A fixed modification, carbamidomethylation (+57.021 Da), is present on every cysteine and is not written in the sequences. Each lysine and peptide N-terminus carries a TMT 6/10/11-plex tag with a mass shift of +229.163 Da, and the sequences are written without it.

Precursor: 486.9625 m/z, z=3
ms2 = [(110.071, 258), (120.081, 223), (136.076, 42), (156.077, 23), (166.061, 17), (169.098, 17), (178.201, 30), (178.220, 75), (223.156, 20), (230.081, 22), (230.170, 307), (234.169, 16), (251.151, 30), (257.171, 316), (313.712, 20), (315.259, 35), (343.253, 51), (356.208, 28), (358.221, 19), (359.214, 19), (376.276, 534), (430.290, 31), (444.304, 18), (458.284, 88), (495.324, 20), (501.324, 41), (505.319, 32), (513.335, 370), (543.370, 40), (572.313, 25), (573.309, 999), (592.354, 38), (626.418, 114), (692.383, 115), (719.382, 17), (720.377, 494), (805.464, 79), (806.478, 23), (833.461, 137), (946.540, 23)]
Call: IDDFILHK (prob. 99%)
Modifications: only the fixed ones
Calculated monoisotopic mass: 1457.8648 Da
Explained intensity: 89%
Bonds covered: 7 of 7
Neutral mass: 1457.866 Da
Order not fixed by the main ion series: none
Matched peaks: y1 +K 376.28 | y2 +H 513.34 | y2^2 257.17 | y3 +L 626.42 | y3^2 313.71 | b1 +I 343.25 | b2 +D 458.28 | b3 +D 573.31 | b4 +F 720.38 | b5 +I 833.46 | b6 +L 946.54 | y2-H2O 495.32 | a1 315.26 | a2 430.29 | a4 692.38 | a5 805.46 | int. LH-CO 223.16 | int. LH 251.15 | immonium H 110.07 | immonium F 120.08 | cleaved tag 230.17

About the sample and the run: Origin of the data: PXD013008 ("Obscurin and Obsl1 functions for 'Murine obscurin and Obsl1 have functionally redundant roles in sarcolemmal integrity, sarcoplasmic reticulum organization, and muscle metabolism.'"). Sampled organism(s): Mus musculus. Proteolysis was carried out with trypsin. Data were collected with HCD fragmentation on LTQ Orbitrap Elite.